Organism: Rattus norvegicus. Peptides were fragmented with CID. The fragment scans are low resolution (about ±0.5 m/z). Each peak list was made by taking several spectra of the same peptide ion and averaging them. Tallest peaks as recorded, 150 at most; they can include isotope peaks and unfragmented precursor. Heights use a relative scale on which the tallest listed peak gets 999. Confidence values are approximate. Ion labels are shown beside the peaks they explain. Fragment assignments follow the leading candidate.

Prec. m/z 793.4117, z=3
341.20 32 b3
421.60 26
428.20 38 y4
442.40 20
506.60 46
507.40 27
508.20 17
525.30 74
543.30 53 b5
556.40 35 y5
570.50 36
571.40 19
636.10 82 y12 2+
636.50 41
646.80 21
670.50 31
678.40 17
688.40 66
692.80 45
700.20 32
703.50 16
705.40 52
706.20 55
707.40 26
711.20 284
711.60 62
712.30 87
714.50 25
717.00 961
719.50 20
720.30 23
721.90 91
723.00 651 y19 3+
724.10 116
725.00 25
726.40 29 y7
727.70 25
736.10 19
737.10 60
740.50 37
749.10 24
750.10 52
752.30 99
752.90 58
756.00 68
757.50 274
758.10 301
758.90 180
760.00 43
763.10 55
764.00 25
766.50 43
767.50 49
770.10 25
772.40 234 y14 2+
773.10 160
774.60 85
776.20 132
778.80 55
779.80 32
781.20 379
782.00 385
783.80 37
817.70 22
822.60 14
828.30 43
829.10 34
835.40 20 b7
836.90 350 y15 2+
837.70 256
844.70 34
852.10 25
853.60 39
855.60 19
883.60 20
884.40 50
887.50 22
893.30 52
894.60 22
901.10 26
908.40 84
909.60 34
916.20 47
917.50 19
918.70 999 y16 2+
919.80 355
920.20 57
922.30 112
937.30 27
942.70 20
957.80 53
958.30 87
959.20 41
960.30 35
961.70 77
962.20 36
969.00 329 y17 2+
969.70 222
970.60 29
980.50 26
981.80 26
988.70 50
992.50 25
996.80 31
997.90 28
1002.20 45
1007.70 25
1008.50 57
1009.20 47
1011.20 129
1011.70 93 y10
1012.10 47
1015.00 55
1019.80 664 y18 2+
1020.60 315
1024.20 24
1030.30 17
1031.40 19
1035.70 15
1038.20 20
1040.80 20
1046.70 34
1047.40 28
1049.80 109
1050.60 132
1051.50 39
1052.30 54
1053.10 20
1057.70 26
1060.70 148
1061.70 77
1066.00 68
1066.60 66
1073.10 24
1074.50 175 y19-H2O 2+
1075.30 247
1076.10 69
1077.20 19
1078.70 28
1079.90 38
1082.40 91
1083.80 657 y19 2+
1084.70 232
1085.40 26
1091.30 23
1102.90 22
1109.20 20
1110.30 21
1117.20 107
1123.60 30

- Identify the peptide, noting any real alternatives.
  LVQTTYEC[Carbamidomethyl]LMQAVDAVKPGVR (confidence 0.99)

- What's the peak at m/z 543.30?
  Ion: b5. m/z: 543.30. Corresponds to the first 5 residues (LVQTT), charge 1+.

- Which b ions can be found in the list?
  b3, b5 and b7.

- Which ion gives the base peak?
  The peak at m/z 918.70 is y16 2+: the last 16 residues (YECLMQAVDAVKPGVR), charge 2+.

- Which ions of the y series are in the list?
  y4, y5, y7, y10, y12, y14, y15, y16, y17, y18 and y19.